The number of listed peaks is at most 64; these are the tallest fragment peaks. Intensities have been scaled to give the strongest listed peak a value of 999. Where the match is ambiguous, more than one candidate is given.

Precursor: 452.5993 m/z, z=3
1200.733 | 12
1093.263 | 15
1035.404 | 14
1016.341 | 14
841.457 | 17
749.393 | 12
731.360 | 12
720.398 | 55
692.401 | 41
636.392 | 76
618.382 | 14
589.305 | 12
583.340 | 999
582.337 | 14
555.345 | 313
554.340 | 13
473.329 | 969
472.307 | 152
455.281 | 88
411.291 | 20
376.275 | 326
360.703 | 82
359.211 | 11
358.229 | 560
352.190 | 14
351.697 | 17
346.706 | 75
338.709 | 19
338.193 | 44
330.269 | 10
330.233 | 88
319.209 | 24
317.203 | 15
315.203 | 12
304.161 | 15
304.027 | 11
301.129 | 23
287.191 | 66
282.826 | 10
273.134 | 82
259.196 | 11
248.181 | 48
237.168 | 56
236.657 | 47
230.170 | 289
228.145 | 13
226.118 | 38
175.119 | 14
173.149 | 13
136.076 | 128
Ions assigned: 136.076 imm(Y), 226.118 internal PQ, 230.170 tag ion, 237.168 y2^2, 259.196 a1, 273.134 internal HY-28, 287.191 b1, 301.129 internal HY, 330.233 a2, 351.697 b5-18^2, 352.190 b5-17^2, 358.229 b2, 360.703 b5^2, 376.275 y1, 455.281 b3, 473.329 y2, 555.345 a4, 583.340 b4, 618.382 y3-18, 636.392 y3, 692.401 a5, 720.398 b5
Best hit: [TMT6plex]-GAPQHYPK[TMT6plex], near certain
Modified residues: a TMT 6/10/11-plex tag on the N-terminus and a TMT 6/10/11-plex tag on K8 | Calculated monoisotopic mass: 1354.7763 Da | Intensity explained: 86% | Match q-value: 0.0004 | Organism: Homo sapiens | Order not shown by the fragments: none

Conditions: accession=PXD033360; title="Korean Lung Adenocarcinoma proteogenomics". Sample organism: Homo sapiens. Sample conditions: material: lung tissue; clinical group: never-smoker lung adenocarcinoma without EGFR or ALK alteration; extract: tryptic peptides, high-pH reversed-phase fraction, global proteome; fraction: 22. Proteolysis: trypsin. How were the spectra acquired? On Q Exactive, using HCD.